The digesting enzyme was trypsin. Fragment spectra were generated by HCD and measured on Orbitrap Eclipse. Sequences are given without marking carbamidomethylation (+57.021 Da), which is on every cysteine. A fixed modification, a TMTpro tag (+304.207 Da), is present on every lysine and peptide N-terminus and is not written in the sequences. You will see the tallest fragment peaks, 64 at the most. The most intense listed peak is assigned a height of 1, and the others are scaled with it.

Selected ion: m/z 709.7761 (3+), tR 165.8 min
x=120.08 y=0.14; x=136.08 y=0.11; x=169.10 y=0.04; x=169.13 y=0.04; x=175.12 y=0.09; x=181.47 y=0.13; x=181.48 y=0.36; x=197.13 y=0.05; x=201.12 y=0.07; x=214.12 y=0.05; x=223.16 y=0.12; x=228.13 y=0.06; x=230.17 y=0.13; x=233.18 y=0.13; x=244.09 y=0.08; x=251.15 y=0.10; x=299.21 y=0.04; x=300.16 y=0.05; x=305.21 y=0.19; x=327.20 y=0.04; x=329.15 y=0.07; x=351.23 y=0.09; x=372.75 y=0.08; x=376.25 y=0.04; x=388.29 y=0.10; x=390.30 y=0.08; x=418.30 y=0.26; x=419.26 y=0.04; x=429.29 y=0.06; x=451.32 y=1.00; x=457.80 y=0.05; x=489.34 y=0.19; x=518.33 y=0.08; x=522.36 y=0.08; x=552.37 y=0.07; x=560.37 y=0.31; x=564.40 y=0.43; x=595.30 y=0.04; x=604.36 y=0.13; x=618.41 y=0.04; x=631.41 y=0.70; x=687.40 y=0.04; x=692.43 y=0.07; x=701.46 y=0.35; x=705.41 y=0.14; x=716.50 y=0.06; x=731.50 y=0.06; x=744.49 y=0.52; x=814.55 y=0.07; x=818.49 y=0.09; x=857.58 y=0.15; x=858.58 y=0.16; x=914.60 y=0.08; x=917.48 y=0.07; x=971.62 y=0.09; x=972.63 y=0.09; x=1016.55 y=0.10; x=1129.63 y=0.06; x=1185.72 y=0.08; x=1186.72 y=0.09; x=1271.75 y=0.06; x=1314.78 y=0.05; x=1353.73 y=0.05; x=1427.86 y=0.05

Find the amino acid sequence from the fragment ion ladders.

The precursor has m/z 709.7761 and charge 3+, which gives a neutral mass of 2126.306 Da.

y ions: C-terminus first, starting mass water plus a proton (19.018):
y1 451.32: +432.30 = K(+304.21)
y2 564.40: +113.08 = L/I
y3 701.46: +137.06 = H
y4 814.55: +113.09 = L/I
What is left from the last y ion to MH+: 1312.76 = a stretch that the mass alone does not identify

Take a proton (1.007) as the start and read the b series from the N-terminus:
b1 418.30: +417.29 = L/I with the terminal +304.21
b2 489.34: +71.04 = A
b3 560.37: +71.03 = A
b4 631.41: +71.04 = A
b5 744.49: +113.08 = L/I
b6 857.58: +113.09 = L/I
b7 914.60: +57.02 = G
b8 971.62: +57.02 = G
b10 1185.72: +214.10 = possibly D + V

Joining the ladders at b 1185.72 and y 814.55: 128.05 = Q

Sequence with mass gaps: LAAALLGG<214.10>QLHLK. Read L as L or I.

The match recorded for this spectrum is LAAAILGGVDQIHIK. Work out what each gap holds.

The gap of 214.10 is VD, calculated 214.095.
The peptide's calculated mass is 2126.307 Da.

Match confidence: firm
Fragment annotation:
214.12	internal AAA
223.16	internal IH-CO
228.13	internal LGG
244.09	internal DQ
251.15	internal IH
305.21	whole tag
327.20	internal AAAI
329.15	internal GGVD
351.23	y3++
390.30	a1
418.30	b1
451.32	y1
489.34	b2
560.37	b3
564.40	y2
631.41	b4
701.46	y3
716.50	a5
744.49	b5
814.55	y4
857.58	b6
858.58	b6 iso1
914.60	b7
971.62	b8
972.63	b8 iso1
1185.72	b10
1186.72	b10 iso1